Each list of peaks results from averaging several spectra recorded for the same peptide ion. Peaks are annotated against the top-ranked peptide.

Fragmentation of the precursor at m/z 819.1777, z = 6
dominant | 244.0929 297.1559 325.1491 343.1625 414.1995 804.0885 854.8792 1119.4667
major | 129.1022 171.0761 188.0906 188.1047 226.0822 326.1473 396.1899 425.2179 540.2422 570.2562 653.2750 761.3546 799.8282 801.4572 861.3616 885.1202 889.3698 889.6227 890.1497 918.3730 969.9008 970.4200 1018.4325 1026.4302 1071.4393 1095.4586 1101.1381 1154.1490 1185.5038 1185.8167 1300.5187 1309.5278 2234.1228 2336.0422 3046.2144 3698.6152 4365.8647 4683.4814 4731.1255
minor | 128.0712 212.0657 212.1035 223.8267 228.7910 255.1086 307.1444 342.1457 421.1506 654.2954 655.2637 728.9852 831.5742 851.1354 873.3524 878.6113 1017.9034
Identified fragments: 307.1444 -> y2 | 653.2750 -> y5 | 854.8792 -> y14++ | 570.2562 -> y14+++ | 1026.4302 -> y17++ | 918.3730 -> y24+++ | 1071.4393 -> y29+++ | 1119.4667 -> y31+++ | 244.0929 -> b2 | 343.1625 -> b3 | 414.1995 -> b4 | 129.1022 -> y1-H2O | 226.0822 -> b2-H2O | 325.1491 -> b3-H2O | 396.1899 -> b4-H2O | 655.2637 -> int PN[Deamidated]NVDN | 326.1473 -> b3-H2O 13C
Rank 1: ENVAPN[Deamidated]NVDNN[Deamidated]GVNTGSGGTMLHSDGSSMNNDGMTKDEEHKNTMC[Carbamidomethyl]K, 10%; alternatively ENVAPNN[Deamidated]VDNN[Deamidated]GVNTGSGGTMLHSDGSSMNNDGMTKDEEHKNTMC[Carbamidomethyl]K, 10%; alternatively ENVAPNNVDNN[Deamidated]GVN[Deamidated]TGSGGTMLHSDGSSMNNDGMTKDEEHKNTMC[Carbamidomethyl]K, 5%; alternatively ENVAPNNVDN[Deamidated]N[Deamidated]GVNTGSGGTMLHSDGSSMNNDGMTKDEEHKNTMC[Carbamidomethyl]K, 5%
The site of the modification is ambiguous.

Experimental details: The sample was prepared from Escherichia coli. Spectra were acquired by HCD fragmentation.